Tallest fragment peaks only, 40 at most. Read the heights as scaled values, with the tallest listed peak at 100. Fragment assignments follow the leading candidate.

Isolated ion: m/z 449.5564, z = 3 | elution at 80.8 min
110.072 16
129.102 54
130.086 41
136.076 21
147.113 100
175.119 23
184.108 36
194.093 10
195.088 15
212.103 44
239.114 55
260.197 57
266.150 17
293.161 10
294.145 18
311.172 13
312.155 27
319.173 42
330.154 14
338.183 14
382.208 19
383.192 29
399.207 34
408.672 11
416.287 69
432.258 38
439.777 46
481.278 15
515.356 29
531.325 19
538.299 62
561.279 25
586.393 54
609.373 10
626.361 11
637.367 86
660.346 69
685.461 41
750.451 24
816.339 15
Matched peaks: 175.119: y1; 319.173: y3; 432.258: y4; 531.325: y5; 816.339: b7; 408.672: b7^2; 110.072: imm. H
Peptide call: AM[Oxidation]M[Oxidation]HALEVLSGR (probable, 90%)
Mods: oxidation on M2 and oxidation on M3
Error: -0.6 ppm
Backbone bonds with an ion: 4 of 11
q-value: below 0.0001
Protein's organism: Drosophila melanogaster
Precursor neutral mass: 1345.647 Da

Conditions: The sample under study is from Drosophila melanogaster. Experimental condition: strain: S2R+; material: cells; genotype: control knockdown (lacZ dsRNA). Proteolysis was carried out with trypsin. Mass spectrometer Q Exactive Plus, fragmentation HCD.